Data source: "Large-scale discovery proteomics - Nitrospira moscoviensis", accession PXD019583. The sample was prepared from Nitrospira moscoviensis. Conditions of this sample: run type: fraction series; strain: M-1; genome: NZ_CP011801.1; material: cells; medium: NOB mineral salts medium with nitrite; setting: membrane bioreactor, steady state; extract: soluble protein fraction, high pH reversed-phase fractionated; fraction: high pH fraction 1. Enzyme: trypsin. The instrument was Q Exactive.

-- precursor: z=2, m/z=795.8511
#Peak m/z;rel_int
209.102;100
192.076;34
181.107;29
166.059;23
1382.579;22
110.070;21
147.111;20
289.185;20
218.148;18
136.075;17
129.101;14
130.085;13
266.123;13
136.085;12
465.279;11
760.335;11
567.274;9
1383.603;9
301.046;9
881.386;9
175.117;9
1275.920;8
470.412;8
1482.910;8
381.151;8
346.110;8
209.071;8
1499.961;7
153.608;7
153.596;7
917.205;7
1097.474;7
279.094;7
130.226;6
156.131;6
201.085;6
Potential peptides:
* AHGDLSENAEYDAAK (0.99)
Calculated monoisotopic mass: 1589.6958 Da
Precursor mass error: -5.1 ppm
Intensity explained: 65%
Cleavages seen: 10 of 14
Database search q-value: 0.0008
Protein match: Transcription elongation factor GreA (greA, A0A0K2GFI0)
Protein positions: 37-51
Organism: Nitrospira moscoviensis
Measured neutral mass: 1589.688 Da
Order not shown by the fragments: S6-E7, N8-E10, Y11-D12
Peak annotations:
imm. H 110.070
y1-H2O 129.101
y1-NH3 130.085
imm. Y 136.075
y1 147.111
a2 181.107
internal AE 201.085
b2 209.102
y2 218.148
b3 266.123
internal YD 279.094
y3 289.185
b4 381.151
y5 567.274
y14²⁺ 760.335
y8 881.386
y10 1097.474
y13 1382.579